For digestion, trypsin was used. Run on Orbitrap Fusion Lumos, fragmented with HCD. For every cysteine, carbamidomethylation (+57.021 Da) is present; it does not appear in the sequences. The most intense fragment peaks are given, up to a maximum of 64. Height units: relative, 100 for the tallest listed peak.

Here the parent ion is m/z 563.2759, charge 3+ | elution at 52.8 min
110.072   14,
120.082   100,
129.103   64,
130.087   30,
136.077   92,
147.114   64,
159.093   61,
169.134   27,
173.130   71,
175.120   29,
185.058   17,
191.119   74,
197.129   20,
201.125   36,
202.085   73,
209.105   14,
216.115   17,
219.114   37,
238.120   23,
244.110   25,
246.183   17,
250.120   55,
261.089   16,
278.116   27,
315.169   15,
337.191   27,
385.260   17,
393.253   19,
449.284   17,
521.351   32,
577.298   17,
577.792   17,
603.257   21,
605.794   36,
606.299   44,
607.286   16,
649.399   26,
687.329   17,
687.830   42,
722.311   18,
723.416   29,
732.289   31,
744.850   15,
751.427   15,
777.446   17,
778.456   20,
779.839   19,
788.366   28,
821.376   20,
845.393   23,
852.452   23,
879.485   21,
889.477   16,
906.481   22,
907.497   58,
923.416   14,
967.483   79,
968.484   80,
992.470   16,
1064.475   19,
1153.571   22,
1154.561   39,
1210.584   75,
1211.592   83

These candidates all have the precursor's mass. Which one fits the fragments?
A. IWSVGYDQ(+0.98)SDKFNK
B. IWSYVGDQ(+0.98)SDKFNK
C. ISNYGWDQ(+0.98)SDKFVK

(C)

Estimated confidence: 99%
Fragment matches: y1 at 147.11, y2 at 246.18, y3 at 393.25, y3^2+ at 197.13, y4 at 521.35, y6 at 723.42, y7 at 852.45, y8 at 967.48, y9 at 1153.57, y10 at 1210.58, y10^2+ at 605.79, y11^2+ at 687.33, b2 at 201.13, b3 at 315.17, y1-18 at 129.10, y1-17 at 130.09, a2 at 173.13, imm F at 120.08, imm Y at 136.08, imm W at 159.09, y10^2+ M+1 at 606.30, y8 M+1 at 968.48, y10 M+1 at 1211.59